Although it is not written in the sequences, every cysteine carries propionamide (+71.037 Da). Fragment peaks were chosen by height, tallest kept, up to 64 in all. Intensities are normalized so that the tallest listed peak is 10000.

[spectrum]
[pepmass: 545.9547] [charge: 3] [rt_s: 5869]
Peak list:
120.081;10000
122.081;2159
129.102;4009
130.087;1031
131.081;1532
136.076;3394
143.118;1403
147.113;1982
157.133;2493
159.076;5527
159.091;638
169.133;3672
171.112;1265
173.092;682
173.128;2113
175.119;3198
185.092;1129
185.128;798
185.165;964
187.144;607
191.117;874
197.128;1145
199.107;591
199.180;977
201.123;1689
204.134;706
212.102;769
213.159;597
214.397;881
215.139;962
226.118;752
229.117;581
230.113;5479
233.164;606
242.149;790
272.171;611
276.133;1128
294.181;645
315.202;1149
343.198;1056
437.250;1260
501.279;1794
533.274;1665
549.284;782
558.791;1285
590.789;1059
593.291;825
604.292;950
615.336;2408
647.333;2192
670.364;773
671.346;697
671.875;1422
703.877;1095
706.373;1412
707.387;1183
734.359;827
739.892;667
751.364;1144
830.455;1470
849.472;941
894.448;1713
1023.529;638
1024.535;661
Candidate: TGAIIDIPVGQGM[Oxidation]LGR with a sodium ion in place of a proton (+21.982 Da) (unlocalised)
Chance of being right: 0.90
From protein: ATP synthase subunit alpha (PANT1444_LOCUS12578, A0A7S0HS29); Protein positions: 142-157
Explained peaks: 175.119: y1; 549.284: y5; 734.359: y7; 590.789: y11²⁺; 647.333: y12²⁺; 703.877: y13²⁺; 159.076: b2; 230.113: b3; 343.198: b4; 593.291: b6; 706.373: b7; 670.364: y7-CH4SO; 558.791: y11-CH4SO²⁺; 615.336: y12-CH4SO²⁺; 671.875: y13-CH4SO²⁺; 212.102: b3-H2O; 131.081: a2; 315.202: a4; 242.149: internal-GAI

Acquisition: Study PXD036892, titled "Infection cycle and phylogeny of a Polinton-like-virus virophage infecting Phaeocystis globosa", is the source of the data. The sample: method: Q Exactive HF. Peptides were produced with trypsin as the protease. Peptides were fragmented with HCD.